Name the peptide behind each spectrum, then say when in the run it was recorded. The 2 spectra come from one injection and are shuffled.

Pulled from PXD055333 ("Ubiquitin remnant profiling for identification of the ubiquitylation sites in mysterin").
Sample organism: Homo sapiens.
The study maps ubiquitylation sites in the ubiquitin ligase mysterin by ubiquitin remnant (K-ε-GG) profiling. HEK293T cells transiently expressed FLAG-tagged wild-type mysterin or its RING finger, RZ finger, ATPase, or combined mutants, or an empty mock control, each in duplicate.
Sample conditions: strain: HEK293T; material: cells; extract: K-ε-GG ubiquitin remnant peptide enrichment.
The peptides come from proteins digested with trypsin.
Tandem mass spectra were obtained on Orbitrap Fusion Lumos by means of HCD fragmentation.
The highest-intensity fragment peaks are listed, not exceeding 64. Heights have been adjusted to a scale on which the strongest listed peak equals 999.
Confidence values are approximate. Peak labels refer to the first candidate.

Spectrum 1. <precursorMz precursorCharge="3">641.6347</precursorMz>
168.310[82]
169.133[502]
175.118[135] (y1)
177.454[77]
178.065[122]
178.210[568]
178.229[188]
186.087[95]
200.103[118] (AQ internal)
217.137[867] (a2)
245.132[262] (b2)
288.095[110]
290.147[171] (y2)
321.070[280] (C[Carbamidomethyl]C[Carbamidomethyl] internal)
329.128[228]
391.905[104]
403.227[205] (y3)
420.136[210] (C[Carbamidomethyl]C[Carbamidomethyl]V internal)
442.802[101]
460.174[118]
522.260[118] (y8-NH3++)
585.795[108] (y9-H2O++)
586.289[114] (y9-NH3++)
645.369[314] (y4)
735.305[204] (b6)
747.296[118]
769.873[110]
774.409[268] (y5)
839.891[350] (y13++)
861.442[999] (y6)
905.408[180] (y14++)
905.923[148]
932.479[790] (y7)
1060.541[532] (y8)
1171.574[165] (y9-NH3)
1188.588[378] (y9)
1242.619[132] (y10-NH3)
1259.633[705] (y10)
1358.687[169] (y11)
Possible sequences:
* IMC[Carbamidomethyl]C[Carbamidomethyl]VAQQASEK[GG]IDR - 99%
RT (min): 56.6

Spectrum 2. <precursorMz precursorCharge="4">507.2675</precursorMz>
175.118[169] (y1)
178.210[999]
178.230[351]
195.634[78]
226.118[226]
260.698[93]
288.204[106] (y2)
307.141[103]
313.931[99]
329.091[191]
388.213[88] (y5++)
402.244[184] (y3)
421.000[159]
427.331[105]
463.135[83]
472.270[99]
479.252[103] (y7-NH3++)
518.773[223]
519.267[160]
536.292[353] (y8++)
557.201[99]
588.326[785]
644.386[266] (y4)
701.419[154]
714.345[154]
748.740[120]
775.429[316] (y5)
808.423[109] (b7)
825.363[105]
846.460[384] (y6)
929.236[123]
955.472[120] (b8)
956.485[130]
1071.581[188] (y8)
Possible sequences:
* LQLHQGMFPQAMK[GG]NLR - 99%
RT (min): 65.3